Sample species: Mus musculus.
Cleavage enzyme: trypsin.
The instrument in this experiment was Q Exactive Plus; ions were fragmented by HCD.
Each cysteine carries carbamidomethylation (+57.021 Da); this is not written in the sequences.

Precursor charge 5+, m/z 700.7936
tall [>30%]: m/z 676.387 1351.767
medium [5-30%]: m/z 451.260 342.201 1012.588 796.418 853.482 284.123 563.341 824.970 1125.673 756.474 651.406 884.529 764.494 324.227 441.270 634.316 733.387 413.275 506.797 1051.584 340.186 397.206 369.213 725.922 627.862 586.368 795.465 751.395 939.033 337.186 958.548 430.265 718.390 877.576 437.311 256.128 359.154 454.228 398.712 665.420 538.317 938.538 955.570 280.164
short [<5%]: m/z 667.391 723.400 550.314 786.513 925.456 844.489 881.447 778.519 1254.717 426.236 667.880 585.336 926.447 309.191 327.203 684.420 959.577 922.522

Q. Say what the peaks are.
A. 430.265 y4, 586.368 y5 +R, 756.474 y7 +GI, 884.529 y8 +Q, 955.570 y9 +A, 1012.588 y10 +G, 506.797 y10²⁺, 1125.673 y11 +L, 563.341 y11²⁺, 1254.717 y12 +E, 627.862 y12²⁺, 1351.767 y13 +P, 676.387 y13²⁺, 451.260 y13³⁺, 725.922 y14²⁺ +V, 824.970 y16²⁺ +PT, 550.314 y16³⁺, 853.482 y17²⁺ +G, 938.538 y19²⁺ +GL, 1051.584 y21²⁺ +PE, 342.201 b3 +LLD, 441.270 b4 +V, 538.317 b5 +P, 651.406 b6 +I, 764.494 b7 +L, 877.576 b8 +L, 667.880 y13-NH3²⁺, 413.275 a4, 256.128 int(GPT), 284.123 int(PEG), 324.227 int(PIL), 340.186 int(PEL), 359.154 int(TEQ), 369.213 int(LGPT), 397.206 int(PEGL), 437.311 int(PILL), 454.228 int(PEGLG), 939.033 y19²⁺ isotope

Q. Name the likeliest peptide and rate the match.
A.
- LLDVPILLTEQYPEGLGPTVPELGAQGIRPVSK [99%]

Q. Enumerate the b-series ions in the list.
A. b3, b4, b5, b6, b7 and b8.

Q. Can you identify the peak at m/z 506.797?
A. The identity of the m/z 506.797 peak is y10²⁺: the last 10 residues (GAQGIRPVSK), charge 2+.

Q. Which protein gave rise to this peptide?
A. Isochorismatase domain-containing protein 2A (Isoc2a, P85094), residues 50 to 82.